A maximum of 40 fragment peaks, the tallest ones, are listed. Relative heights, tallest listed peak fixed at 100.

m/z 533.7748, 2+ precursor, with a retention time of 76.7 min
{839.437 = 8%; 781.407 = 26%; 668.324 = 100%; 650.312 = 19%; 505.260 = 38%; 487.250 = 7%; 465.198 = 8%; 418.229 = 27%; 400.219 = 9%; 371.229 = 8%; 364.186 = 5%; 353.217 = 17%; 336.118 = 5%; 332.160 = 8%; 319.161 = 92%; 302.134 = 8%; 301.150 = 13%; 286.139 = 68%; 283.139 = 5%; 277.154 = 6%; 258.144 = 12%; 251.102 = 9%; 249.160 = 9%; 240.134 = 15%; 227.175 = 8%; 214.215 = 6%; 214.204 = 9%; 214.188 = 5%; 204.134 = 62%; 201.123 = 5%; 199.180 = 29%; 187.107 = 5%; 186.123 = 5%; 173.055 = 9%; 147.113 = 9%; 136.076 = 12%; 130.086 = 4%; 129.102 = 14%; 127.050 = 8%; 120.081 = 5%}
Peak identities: {"y1-H2O": 129.102, "y1-NH3": 130.086, "imm Y": 136.076, "y1": 147.113, "b2": 173.055, "y2-H2O": 186.123, "y2-NH3": 187.107, "int LI-CO": 199.180, "y2": 204.134, "int LI": 227.175, "int IY-CO": 249.160, "int YS": 251.102, "a3": 258.144, "int IY": 277.154, "b3": 286.139, "y3-H2O": 301.150, "y3-NH3": 302.134, "y3": 319.161, "int IYS": 364.186, "y4-H2O": 400.219, "y4": 418.229, "int YSVN(deam)": 465.198, "y5-H2O": 487.250, "y5": 505.260, "y6-H2O": 650.312, "y6": 668.324, "y7": 781.407}
Top hit: GDLIYSVN(deam)GK
Probability: 0.99
Modifications: deamidation on N8; Formula: C47H75N11O17; Monoisotopic mass: 1065.5342 Da; Intensity explained: 86%; Bonds covered: 8 of 9; Measured neutral mass: 1065.535 Da; Order not shown by the fragments: G1-D2

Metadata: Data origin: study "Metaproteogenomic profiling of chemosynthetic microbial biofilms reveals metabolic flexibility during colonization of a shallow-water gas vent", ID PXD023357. The proteins underwent trypsin digestion.